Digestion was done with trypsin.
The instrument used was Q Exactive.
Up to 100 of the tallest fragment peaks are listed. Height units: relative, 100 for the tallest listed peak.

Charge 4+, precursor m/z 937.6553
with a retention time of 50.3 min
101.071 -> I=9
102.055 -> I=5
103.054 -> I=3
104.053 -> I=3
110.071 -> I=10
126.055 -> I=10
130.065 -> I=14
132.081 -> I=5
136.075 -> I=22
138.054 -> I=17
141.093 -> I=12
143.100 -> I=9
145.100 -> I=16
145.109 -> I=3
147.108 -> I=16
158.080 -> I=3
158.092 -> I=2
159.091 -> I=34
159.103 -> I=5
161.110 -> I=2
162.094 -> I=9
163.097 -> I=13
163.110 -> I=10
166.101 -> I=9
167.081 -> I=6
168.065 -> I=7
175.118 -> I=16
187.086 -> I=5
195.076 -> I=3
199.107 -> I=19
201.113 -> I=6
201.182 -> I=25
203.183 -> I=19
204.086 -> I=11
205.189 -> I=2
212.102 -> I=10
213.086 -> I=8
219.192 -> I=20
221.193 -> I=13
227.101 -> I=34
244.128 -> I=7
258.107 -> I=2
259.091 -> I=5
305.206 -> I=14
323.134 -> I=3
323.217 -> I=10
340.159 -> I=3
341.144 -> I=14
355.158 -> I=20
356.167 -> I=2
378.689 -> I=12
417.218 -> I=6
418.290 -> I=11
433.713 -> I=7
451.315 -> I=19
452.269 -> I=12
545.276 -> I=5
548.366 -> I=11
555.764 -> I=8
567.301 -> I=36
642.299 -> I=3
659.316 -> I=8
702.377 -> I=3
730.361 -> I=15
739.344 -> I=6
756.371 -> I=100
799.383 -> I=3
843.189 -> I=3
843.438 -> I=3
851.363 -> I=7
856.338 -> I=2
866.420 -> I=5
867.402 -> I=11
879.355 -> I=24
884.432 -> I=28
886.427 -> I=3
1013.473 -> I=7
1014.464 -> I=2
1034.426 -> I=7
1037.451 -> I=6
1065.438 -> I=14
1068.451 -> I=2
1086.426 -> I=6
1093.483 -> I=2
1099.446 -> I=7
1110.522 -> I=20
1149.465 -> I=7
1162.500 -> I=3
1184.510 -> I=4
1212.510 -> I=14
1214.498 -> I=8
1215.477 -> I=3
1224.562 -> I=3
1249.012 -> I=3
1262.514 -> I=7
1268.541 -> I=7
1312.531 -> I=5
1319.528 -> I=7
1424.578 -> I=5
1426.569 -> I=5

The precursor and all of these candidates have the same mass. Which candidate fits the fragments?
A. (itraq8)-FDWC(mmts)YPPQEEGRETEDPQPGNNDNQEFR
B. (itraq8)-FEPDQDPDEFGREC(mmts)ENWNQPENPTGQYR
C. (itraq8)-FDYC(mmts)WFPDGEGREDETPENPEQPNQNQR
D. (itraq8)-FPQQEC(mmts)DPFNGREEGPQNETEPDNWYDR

C
Matched b and y ions stand at 6 for A, 2 for B, 24 for C and 3 for D.

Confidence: very high
Annotated peaks: 175.118 -> y1, 417.218 -> y3, 545.276 -> y4, 659.316 -> y5, 756.371 -> y6, 378.689 -> y6^2+, 884.432 -> y7, 1013.473 -> y8, 1110.522 -> y9, 555.764 -> y9^2+, 1224.562 -> y10, 1162.500 -> y20^2+, 1268.541 -> y22^2+, 1099.446 -> y27^3+, 567.301 -> b2, 730.361 -> b3, 879.355 -> b4, 1065.438 -> b5, 1212.510 -> b6, 1424.578 -> b8, 1034.426 -> b14^2+, 1149.465 -> b16^2+, 1262.514 -> b18^2+, 1319.528 -> b19^2+, 158.092 -> y1-17, 642.299 -> y5-17, 739.344 -> y6-17, 867.402 -> y7-17, 1093.483 -> y9-17, 702.377 -> a3, 851.363 -> a4, 1037.451 -> a5, 1184.510 -> a6, 199.107 -> int. TP, 212.102 -> int. NP, 213.086 -> int. PD, 227.101 -> int. PE, 258.107 -> int. EQ, 323.134 -> int. PEN-18, 340.159 -> int. QPN, 341.144 -> int. PEN, 355.158 -> int. PEQ, 101.071 -> Q immonium, 102.055 -> E immonium, 136.075 -> Y immonium, 159.091 -> W immonium